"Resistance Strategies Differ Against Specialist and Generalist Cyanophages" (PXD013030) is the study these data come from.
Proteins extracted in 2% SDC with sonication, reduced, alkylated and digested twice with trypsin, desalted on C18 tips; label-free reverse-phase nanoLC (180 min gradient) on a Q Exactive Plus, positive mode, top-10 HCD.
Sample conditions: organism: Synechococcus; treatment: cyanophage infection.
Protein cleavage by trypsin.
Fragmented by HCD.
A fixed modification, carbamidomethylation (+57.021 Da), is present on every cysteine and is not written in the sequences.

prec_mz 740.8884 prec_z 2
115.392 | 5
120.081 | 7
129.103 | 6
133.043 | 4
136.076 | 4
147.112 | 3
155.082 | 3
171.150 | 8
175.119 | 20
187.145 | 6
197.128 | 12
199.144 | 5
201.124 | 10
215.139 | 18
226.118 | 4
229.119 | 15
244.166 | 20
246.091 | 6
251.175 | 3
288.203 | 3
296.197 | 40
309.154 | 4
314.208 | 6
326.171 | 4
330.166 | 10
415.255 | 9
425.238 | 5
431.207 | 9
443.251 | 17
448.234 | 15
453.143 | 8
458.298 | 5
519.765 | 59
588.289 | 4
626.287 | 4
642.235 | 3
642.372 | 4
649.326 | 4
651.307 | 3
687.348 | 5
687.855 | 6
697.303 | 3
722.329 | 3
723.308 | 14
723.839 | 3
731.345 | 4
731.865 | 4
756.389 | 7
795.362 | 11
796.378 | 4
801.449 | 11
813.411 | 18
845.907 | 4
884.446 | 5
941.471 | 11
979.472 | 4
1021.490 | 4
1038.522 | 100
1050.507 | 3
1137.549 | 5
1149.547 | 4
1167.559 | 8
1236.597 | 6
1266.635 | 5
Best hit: LTVEPGAGPANTEPK [very high]
Precursor mass error: +3.6 ppm
Intensity explained: 66%
Cleavages seen: 9 of 14
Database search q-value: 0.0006
Order not shown by the fragments: L1-T2, P9-E13
Ion assignments:
y11: 1038.522
y11^2+: 519.765
b3-18: 296.197
y2: 244.166
y8: 813.411
b2: 215.139
b4: 443.251
VE internal: 229.119
b2-18: 197.128
y10: 941.471
TVE internal: 330.166
TV internal: 201.124
a4: 415.255
y12: 1167.559
y7: 756.389
a2: 187.145
y1-18: 129.103
b3: 314.208
b4-18: 425.238
y9: 884.446
y13: 1266.635
y12-18: 1149.547
y11-17: 1021.490
y8-17: 796.378
PGA internal: 226.118
VEP internal: 326.171
y1: 147.112
PG internal: 155.082